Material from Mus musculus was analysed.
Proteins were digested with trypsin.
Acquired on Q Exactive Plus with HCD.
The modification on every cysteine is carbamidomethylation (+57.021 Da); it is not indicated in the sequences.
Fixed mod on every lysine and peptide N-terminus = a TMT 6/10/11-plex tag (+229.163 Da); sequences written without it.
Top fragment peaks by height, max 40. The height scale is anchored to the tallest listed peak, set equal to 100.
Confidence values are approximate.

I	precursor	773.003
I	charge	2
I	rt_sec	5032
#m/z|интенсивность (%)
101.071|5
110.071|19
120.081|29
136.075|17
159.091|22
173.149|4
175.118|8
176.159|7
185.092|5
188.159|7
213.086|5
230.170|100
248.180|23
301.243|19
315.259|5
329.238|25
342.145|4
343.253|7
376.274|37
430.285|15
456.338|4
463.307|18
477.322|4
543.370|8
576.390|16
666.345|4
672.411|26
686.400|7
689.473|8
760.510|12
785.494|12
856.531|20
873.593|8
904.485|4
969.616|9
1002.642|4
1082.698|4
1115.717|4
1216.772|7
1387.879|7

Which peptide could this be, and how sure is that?
VTLEIAILSK - 0.99

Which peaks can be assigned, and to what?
{"230.170": "tag ion", "301.243": "a1+", "329.238": "b1+", "376.274": "y1+", "430.285": "b2+", "463.307": "y2+", "543.370": "b3+", "576.390": "y3+", "672.411": "b4+", "689.473": "y4+", "760.510": "y5+", "785.494": "b5+", "856.531": "b6+", "873.593": "y6+", "969.616": "b7+", "1002.642": "y7+", "1082.698": "b8+", "1115.717": "y8+", "1216.772": "y9+"}

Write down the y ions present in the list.
y1, y2, y3, y4, y5, y6, y7, y8 and y9.

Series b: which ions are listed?
b1, b2, b3, b4, b5, b6, b7 and b8.